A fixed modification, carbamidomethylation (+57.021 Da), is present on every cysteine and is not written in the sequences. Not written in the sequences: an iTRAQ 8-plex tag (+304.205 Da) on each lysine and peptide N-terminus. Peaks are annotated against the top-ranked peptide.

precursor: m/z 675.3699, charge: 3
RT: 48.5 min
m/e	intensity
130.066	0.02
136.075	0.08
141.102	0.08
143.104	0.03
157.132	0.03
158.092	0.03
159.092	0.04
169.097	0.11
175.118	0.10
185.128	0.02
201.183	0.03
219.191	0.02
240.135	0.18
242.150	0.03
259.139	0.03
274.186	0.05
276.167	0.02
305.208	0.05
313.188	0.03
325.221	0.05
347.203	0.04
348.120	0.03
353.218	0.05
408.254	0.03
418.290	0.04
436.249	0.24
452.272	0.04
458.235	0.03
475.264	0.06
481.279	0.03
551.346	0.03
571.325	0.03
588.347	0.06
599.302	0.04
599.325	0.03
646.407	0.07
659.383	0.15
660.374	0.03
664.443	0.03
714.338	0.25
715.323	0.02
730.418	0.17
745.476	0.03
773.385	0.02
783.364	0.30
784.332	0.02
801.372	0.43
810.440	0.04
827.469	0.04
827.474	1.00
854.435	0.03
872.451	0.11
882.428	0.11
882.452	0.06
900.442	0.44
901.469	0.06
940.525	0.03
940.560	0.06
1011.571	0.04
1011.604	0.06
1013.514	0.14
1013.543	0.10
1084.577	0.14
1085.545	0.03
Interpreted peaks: 136.075 imm. Y, 141.102 internal PA-CO, 157.132 internal LA-CO, 158.092 y1-NH3, 169.097 internal PA, 175.118 y1, 185.128 internal LA, 240.135 internal PAA, 242.150 internal IQ, 259.139 y2-NH3, 276.167 y2, 313.188 internal AIQ, 347.203 y3, 353.218 internal ALPA, 408.254 a1, 436.249 b1, 458.235 y4-NH3, 475.264 y4, 481.279 internal PAAIQ, 571.325 a2, 588.347 y5, 599.325 b2, 659.383 y6, 714.338 b3, 730.418 y7, 773.385 a4, 783.364 b4-H2O, 801.372 b4, 810.440 y8-NH3, 827.474 y8, 872.451 a5, 882.428 b5-H2O, 900.442 b5, 940.560 y9, 1011.604 y10, 1013.514 b6, 1084.577 b7
Shortlist:
* MYDSVLALPAAIQATR [99%]
Modified residues: only the fixed ones; Elemental formula: C83[13C]7H150N23[15N]O26S; Intensity explained: 82%; Bonds covered: 15 of 15; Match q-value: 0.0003; Protein match: Claudin (CLDN7, A0ABI7XV22); Neutral mass: 2023.088 Da

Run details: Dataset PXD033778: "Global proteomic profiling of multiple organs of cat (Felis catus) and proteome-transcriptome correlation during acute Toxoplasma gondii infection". Sampled organism(s): Felis catus. The digest was prepared with trypsin. Instrument for these spectra: TripleTOF 5600.